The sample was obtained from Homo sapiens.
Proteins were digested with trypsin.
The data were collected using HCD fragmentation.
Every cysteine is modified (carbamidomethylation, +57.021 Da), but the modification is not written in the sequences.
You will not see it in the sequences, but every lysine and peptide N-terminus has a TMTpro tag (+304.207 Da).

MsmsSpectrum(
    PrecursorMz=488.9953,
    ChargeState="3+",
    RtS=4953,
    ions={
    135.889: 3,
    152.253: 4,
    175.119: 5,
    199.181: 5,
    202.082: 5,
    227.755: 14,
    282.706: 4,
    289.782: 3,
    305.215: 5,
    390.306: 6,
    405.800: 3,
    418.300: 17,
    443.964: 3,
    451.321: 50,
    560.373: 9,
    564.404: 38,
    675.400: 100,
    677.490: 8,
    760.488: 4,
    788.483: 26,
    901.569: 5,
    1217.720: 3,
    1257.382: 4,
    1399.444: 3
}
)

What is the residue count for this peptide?
8 residues long.

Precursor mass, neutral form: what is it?
The expression (m/z − 1.00728) × 3 evaluates to 1463.964 Da.

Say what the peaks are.
282.706,y2 2+
305.215,tag ion
390.306,a1
418.300,b1
451.321,y1
560.373,b3
564.404,y2
675.400,b4
677.490,y3
760.488,a5
788.483,b5
901.569,b6

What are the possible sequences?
{"IAADILIK": "98%"}

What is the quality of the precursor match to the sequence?
Computed m/z 488.9930, giving +4.7 ppm error.

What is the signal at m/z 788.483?
m/z 788.483 represents b5, namely the first 5 residues (IAADI), charge 1+.

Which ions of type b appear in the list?
b1, b3, b4, b5 and b6.